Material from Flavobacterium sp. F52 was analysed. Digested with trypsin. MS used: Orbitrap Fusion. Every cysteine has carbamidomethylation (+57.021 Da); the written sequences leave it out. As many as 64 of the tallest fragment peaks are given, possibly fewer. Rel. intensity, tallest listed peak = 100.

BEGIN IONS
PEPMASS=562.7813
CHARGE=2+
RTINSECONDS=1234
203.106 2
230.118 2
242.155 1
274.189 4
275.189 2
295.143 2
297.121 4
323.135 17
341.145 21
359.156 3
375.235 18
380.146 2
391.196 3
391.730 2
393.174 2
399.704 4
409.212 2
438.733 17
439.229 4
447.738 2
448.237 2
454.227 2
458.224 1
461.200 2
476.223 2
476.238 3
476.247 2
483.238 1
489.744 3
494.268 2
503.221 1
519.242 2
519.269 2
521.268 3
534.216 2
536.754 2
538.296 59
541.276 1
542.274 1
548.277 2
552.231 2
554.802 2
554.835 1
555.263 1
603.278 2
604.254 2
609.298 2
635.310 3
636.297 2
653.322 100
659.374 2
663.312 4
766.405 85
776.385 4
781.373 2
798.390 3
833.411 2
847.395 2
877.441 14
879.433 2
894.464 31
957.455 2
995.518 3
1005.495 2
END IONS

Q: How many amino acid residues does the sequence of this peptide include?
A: 9 amino acid residues.

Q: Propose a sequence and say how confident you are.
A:
  ETQLDYTVR (99%)

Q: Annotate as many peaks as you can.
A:
ion	m/z
y5	653.32
y6	766.41
y4	538.30
y7	894.46
b3-H2O	341.15
y3	375.24
y7-H2O^2	438.73
y7-NH3	877.44
y7-NH3^2	439.23
y2	274.19
y8	995.52
y5-H2O	635.31
y8-NH3^2	489.74
y4-NH3	521.27
b3	359.16
y5-NH3	636.30
b4-H2O	454.23
a2	203.11
DYT internal	380.15
y7^2 isotope	448.24
y7^2	447.74
TQLD internal	458.22

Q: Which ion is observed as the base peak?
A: m/z 653.322 corresponds to y5, i.e. the last 5 residues (DYTVR), charge 1+.

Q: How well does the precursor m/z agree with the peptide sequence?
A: Calc. m/z 562.7828, error -2.6 ppm.

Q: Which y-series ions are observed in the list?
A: y2, y3, y4, y5, y6, y7 and y8.